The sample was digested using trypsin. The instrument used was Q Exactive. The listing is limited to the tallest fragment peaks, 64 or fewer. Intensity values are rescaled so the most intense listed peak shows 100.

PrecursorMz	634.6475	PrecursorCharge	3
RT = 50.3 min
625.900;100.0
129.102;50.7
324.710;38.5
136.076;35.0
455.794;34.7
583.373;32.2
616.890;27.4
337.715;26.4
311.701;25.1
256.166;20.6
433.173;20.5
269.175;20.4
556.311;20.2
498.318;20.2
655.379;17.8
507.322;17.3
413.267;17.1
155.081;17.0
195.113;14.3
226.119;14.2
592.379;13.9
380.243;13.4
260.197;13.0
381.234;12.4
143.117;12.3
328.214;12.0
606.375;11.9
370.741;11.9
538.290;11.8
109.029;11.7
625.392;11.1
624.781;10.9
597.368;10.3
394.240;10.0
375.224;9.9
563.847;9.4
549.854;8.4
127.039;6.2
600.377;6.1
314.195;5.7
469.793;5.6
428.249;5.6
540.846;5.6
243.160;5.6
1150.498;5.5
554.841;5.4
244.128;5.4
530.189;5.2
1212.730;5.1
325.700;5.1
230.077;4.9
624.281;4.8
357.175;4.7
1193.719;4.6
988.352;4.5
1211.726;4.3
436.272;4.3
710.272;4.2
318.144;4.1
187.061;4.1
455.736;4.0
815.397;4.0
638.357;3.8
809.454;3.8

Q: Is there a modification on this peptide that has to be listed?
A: Nope.

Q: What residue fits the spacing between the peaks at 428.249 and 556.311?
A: Between the peaks lies a gap of 128.062, matching glutamine (Q), for which the residue mass is 128.059.

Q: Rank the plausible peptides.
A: GLKEQVPGYDNYYDKL
Match confidence: 99%

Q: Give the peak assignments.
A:
m/z 260.20: y_2
m/z 375.22: y_3
m/z 538.29: y_4
m/z 815.40: y_6
m/z 1150.50: y_9
m/z 624.28: y_10^2
m/z 428.25: b_4
m/z 556.31: b_5
m/z 655.38: b_6
m/z 809.45: b_8
m/z 638.36: b_6-NH3
m/z 143.12: a_2
m/z 136.08: immonium Y

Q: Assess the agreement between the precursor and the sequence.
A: By calculation the m/z is 634.6475, which means an error of 0.0 ppm.

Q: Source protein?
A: Elongation factor 2 (AFUA_2G13530, Q4X0G7, Aspergillus fumigatus), residues 824 to 839.

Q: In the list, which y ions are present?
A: y2, y3, y4, y6, y9 and y10.

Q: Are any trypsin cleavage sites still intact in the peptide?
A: The number of missed sites is 2: after K3 and K15.